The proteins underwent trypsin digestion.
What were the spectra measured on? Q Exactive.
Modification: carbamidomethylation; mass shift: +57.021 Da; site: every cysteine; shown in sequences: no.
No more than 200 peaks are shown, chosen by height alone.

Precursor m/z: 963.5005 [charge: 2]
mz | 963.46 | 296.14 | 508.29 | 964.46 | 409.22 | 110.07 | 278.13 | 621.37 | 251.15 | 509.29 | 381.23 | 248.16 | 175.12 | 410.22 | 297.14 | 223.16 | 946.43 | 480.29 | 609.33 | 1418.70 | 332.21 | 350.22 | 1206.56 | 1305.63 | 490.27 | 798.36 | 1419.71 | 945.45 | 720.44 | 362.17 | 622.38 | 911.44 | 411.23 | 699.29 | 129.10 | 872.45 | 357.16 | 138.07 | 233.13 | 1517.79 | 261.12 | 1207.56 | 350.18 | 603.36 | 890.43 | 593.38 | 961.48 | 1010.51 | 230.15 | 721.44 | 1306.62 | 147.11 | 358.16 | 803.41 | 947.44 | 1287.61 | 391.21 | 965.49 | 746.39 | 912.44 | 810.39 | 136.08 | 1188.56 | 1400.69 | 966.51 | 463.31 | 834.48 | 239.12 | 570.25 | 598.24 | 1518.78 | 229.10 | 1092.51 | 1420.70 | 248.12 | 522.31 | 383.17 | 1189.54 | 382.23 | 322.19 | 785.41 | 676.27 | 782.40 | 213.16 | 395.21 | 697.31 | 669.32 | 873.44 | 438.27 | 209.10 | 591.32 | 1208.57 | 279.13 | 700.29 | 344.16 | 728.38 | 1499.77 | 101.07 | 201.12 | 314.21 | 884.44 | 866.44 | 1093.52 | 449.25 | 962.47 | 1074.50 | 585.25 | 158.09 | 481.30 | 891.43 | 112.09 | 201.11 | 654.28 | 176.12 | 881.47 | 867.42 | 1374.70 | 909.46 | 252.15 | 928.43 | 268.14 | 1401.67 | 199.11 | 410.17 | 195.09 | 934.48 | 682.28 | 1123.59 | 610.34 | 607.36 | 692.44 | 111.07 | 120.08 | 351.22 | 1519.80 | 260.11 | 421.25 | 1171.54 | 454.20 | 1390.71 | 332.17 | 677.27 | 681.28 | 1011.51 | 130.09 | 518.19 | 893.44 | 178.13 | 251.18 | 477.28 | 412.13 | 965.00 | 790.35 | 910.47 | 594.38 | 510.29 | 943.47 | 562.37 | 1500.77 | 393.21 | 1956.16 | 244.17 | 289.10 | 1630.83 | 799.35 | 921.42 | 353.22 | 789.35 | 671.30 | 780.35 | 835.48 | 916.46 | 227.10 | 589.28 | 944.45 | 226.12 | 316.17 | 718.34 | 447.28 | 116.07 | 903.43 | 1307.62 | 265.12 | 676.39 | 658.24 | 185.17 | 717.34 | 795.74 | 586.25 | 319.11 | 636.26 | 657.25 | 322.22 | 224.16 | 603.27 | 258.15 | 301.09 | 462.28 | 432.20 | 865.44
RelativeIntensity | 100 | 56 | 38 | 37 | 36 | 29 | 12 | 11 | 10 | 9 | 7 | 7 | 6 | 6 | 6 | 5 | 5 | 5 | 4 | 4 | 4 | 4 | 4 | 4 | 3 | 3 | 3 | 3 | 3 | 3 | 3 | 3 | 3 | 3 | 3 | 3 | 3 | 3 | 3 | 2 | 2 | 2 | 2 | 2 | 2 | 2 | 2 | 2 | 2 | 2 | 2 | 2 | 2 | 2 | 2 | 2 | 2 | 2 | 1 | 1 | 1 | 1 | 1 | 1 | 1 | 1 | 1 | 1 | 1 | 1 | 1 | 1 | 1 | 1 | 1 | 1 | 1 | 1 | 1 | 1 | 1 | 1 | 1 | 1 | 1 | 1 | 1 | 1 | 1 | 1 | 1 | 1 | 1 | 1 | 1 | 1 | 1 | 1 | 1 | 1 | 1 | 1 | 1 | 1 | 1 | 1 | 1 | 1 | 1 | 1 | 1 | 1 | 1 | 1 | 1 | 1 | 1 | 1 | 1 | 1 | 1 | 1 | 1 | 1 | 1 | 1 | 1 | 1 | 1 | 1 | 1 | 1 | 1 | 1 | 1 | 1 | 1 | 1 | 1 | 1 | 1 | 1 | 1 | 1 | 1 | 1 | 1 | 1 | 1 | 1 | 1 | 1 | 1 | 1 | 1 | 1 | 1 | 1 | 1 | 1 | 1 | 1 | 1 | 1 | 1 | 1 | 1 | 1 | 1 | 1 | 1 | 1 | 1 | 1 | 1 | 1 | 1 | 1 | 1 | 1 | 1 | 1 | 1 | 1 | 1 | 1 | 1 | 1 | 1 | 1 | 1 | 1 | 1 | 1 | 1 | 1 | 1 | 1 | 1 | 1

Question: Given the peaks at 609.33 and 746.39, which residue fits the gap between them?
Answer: It works out to 137.06, which fits histidine (H) (residue mass 137.06).

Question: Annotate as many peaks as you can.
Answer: y1 147.11; y2 248.16; y5 609.33; y6 746.39; y7 803.41; y8 890.43; y9 961.48; y10 1092.51; y11 1206.56; y12 1305.63; y14 1517.79; b3 296.14; b4 409.22; b5 508.29; b6 621.37; b7 720.44; b8 834.48; b11 1123.59; b14 1418.70; y1-H2O 129.10; y1-NH3 130.09; y2-H2O 230.15; y3-H2O 393.21; y5-H2O 591.32; y6-H2O 728.38; y9-H2O 943.47; y9-NH3 944.45; y10-H2O 1074.50; y11-H2O 1188.56; y11-NH3 1189.54; y12-H2O 1287.61; y13-NH3 1401.67; y14-H2O 1499.77; b3-H2O 278.13; b4-H2O 391.21; b5-H2O 490.27; b6-H2O 603.36; a3 268.14; a4 381.23; a5 480.29; a6 593.38; int. LV-CO 185.17; int. GH 195.09; int. TP 199.11; int. AH 209.10; int. LV 213.16; int. HL-CO 223.16; int. PY-CO 233.13; int. HT 239.12; int. HL 251.15; int. PY 261.12; int. YT 265.12; int. AHL 322.19; int. TPY-H2O 344.16; int. HLV 350.22; int. TPY 362.17; int. SGHT 383.17; int. AHLV 421.25; imm H 110.07; imm Y 136.08; imm H iso1 111.07; int. HL-CO iso1 224.16; b3-H2O iso1 279.13; b3 iso1 297.14; int. HLV iso1 351.22; a4 iso1 382.23; b4 iso1 410.22; b4 iso2 411.23; a5 iso1 481.30; b5 iso1 509.29; b5 iso2 510.29; a6 iso1 594.38; b6 iso1 622.38; b7 iso1 721.44; b8 iso1 835.48; y8 iso1 891.43; y10 iso1 1093.52; y11 iso1 1207.56; y11 iso2 1208.57; y12 iso1 1306.62; y12 iso2 1307.62; b14 iso1 1419.71; b14 iso2 1420.70; y14-H2O iso1 1500.77

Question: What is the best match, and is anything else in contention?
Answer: SAHLVLVNMASGHTPYTK
ID confidence: 99%

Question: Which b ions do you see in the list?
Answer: b3, b4, b5, b6, b7, b8, b11 and b14.

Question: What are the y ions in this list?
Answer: y1, y2, y5, y6, y7, y8, y9, y10, y11, y12 and y14.

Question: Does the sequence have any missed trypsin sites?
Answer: The peptide contains none.

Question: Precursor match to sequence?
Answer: Calculation gives m/z 963.4987, hence an error of +1.8 ppm.